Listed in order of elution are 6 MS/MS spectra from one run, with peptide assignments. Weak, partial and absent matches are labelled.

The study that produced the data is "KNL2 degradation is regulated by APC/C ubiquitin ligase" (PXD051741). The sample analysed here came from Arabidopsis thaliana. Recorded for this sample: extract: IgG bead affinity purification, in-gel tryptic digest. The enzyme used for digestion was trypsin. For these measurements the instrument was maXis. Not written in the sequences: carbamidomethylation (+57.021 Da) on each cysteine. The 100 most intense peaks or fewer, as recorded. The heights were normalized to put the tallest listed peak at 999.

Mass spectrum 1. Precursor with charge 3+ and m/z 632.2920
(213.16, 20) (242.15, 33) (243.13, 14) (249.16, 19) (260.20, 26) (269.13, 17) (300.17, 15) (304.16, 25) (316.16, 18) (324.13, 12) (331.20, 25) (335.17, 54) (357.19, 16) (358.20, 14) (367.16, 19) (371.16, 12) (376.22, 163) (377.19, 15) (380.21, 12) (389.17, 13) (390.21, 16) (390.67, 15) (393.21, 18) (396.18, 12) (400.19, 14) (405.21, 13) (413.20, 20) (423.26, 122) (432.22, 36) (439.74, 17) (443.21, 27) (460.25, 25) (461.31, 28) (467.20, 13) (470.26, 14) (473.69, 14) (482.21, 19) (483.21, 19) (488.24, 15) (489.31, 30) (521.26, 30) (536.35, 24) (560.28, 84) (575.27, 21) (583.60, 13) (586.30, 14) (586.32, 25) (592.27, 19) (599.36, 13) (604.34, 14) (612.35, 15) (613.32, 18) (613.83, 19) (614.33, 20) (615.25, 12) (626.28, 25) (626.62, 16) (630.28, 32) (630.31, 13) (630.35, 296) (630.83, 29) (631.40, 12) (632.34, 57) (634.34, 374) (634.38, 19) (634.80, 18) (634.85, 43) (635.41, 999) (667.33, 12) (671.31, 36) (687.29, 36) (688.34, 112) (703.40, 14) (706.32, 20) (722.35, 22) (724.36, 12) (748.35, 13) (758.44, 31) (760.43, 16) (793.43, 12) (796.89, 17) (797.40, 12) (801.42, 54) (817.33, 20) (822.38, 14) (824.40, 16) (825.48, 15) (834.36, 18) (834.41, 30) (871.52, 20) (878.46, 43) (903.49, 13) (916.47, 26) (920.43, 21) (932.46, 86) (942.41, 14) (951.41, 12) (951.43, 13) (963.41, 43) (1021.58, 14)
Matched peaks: 304.16 (y2 +ER); 432.22 (y3 +Q); 560.28 (y4 +Q); 688.34 (y5 +Q); 801.42 (y6 +L); 932.46 (y7 +M); 687.29 (b6); 834.36 (b7 +F); 963.41 (b8 +E); 482.21 (b8 2+); 671.31 (y5-NH3); 817.33 (b7-NH3); 473.69 (b8-NH3 2+); 626.28 (p-H2O 3+); 626.62 (p-H2O 3+ iso1)
Putative peptide: DAKEENFEMLQQQER 0.90
Chemical formula: C78H123N23O30S | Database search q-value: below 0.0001

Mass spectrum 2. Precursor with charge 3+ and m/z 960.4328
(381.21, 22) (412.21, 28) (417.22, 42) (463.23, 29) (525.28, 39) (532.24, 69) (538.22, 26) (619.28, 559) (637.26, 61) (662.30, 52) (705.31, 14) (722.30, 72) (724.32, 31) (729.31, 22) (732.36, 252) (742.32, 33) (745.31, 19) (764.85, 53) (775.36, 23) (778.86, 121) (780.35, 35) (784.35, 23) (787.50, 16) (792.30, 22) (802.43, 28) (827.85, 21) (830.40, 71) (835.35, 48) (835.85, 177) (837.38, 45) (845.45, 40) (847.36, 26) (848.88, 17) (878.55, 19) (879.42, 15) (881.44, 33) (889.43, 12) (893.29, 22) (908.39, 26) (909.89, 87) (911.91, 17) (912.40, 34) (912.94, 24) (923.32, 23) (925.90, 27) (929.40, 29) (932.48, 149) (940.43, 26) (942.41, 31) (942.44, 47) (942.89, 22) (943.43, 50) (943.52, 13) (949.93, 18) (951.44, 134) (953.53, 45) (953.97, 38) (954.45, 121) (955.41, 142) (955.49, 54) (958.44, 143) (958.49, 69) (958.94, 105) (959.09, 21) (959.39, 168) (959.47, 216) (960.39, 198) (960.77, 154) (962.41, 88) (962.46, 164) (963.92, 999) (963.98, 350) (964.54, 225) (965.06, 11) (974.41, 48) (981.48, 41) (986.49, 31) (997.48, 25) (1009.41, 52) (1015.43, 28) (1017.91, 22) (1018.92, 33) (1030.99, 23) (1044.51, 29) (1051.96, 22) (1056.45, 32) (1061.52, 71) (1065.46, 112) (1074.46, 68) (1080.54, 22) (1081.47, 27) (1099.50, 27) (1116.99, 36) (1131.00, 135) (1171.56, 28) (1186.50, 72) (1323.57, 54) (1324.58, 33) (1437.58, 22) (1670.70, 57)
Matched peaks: 417.22 (y3 +QNR); 532.24 (y4 +D); 619.28 (y5 +S); 732.36 (y6 +I); 845.45 (y7 +L); 932.48 (y8 +S); 1061.52 (y9 +E); 1323.57 (y11 +DM[Oxidation]); 662.30 (y11 2+); 784.35 (b7); 954.45 (b9 +AV); 722.30 (b13 2+); 778.86 (b14 2+ +I); 909.89 (b16 2+ +DM[Oxidation]); 974.41 (b17 2+ +E); 1017.91 (b18 2+ +S); 1074.46 (b19 2+ +L); 1131.00 (b20 2+ +I); 847.36 (y14-NH3 2+); 837.38 (b8-H2O); 827.85 (b15-NH3 2+); 1009.41 (b18-NH3 2+); 1065.46 (b19-H2O 2+)
Putative peptide: VAMTHPM[Oxidation]AVTNCNIDM[Oxidation]ESLISDQNR 0.50; else VAM[Oxidation]THPMAVTNCNIDM[Oxidation]ESLISDQNR 0.40
Localization is not certain.

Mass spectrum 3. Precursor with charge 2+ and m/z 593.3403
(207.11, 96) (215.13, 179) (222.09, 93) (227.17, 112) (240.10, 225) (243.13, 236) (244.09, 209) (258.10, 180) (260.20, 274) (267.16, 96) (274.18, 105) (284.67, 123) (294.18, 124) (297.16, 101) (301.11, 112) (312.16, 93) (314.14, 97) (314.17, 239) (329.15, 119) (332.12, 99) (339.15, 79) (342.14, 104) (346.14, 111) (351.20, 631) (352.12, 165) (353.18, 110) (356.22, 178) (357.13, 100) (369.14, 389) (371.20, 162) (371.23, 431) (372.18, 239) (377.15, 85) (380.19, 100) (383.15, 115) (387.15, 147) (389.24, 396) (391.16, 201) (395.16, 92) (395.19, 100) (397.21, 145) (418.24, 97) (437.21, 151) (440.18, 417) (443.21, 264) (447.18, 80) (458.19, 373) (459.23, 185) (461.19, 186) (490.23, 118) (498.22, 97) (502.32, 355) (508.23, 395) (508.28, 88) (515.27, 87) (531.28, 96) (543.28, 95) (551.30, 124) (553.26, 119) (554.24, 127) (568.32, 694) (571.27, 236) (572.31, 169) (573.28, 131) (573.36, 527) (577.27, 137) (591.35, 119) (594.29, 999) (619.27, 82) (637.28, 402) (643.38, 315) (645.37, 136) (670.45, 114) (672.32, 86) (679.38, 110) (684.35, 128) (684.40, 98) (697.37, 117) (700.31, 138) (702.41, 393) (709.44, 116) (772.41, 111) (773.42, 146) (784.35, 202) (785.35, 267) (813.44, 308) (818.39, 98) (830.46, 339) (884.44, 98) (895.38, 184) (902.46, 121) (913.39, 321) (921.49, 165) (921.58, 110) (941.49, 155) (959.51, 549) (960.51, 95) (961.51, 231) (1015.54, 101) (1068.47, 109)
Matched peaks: 260.20 (y2 +LK); 389.24 (y3 +E); 502.32 (y4 +I); 573.36 (y5 +A); 702.41 (y6 +E); 830.46 (y7 +Q); 959.51 (y8 +E); 227.17 (b2 +LI); 356.22 (b3 +E); 684.35 (b6 +QEA); 371.23 (y3-H2O); 684.40 (y6-H2O); 813.44 (y7-NH3); 941.49 (y8-H2O); 314.17 (internal EAI); 443.21 (internal EAIE); 458.19 (internal EQEA); 960.51 (y8 iso1)
Putative peptide: LIEQEAIELK 0.99
Chemical formula: C53H92N12O18 | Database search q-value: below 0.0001

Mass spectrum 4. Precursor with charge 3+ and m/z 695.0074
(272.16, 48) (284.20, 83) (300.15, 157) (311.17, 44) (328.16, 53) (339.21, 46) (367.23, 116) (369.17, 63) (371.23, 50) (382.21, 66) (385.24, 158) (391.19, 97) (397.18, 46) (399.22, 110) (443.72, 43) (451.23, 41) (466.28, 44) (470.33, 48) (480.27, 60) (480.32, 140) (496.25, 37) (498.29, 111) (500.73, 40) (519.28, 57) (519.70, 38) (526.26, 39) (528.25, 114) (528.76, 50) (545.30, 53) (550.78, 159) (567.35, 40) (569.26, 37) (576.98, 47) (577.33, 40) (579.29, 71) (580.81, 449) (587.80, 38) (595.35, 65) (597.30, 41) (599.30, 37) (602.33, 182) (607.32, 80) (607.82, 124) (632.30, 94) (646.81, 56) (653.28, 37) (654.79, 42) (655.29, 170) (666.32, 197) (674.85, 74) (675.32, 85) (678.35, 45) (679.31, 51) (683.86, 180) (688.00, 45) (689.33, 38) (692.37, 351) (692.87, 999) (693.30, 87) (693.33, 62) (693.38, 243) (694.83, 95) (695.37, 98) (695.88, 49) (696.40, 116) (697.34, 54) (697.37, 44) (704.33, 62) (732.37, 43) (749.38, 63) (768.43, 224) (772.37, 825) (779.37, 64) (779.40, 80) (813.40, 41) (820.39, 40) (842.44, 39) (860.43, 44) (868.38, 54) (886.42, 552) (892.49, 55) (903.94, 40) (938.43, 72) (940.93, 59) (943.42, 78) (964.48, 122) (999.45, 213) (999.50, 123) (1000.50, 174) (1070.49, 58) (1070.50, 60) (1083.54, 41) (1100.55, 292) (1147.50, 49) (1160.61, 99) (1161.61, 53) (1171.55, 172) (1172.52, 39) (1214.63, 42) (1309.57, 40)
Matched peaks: 632.30 (y5); 779.37 (y6 +F); 999.45 (y8 +GY); 1070.49 (y9 +A); 1171.55 (y10 +T); 300.15 (b3 +GEI); 399.22 (b4 +V); 498.29 (b5 +V); 813.40 (b9); 272.16 (a3); 371.23 (a4); 689.33 (p-NH3 3+)
Putative peptide: GEIVVGGNSVTAGYFNNQEK 0.90
Chemical formula: C90H139N25O32 | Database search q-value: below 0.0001

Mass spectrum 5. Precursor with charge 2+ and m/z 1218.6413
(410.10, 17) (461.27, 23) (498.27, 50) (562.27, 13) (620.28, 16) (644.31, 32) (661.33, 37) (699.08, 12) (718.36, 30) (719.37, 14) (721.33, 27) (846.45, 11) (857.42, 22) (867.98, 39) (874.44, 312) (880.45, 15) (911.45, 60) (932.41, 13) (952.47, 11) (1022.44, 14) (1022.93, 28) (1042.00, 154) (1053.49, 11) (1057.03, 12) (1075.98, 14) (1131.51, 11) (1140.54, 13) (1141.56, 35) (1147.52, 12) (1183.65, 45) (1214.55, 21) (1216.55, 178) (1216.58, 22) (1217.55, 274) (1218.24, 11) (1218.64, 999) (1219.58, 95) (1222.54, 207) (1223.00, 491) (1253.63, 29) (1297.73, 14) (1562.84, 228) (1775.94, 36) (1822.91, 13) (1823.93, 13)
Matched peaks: 461.27 (y4); 952.47 (y9); 1140.54 (y11 +TS); 1253.63 (y12 +I); 1562.84 (y15 +PVI); 498.27 (b6); 661.33 (b7 +Y); 718.36 (b8 +G); 874.44 (b10 +GV); 1183.65 (b13 +PVI); 1775.94 (b19); 644.31 (b7-NH3); 857.42 (b10-NH3); 846.45 (a10); 1218.64 (p 2+)
Putative peptide: AAVNAAYGGVPVIITSGYAAENISK 0.90
Chemical formula: C109H174N28O35 | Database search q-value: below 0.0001

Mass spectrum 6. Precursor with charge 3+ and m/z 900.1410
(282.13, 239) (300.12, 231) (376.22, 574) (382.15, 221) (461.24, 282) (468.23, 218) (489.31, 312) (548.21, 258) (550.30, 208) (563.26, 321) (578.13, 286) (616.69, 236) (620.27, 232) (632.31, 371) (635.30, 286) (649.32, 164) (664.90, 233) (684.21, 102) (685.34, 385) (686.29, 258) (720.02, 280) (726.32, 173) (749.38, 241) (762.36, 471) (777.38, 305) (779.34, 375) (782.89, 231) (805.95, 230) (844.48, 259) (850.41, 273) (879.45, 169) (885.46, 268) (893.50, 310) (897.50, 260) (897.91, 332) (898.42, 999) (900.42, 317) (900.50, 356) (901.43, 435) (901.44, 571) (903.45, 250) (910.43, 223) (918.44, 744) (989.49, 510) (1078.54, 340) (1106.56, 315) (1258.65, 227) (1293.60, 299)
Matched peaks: 563.26 (y5); 282.13 (y5 2+); 762.36 (y7 +QA); 918.44 (y9 +GV); 989.49 (y10 +A); 376.22 (b3 +VYL); 489.31 (b4 +L)
Putative peptide: VYLLPEFQFVQVFVAGVQAPSM[Oxidation]GR 0.90
Chemical formula: C127H192N30O33S | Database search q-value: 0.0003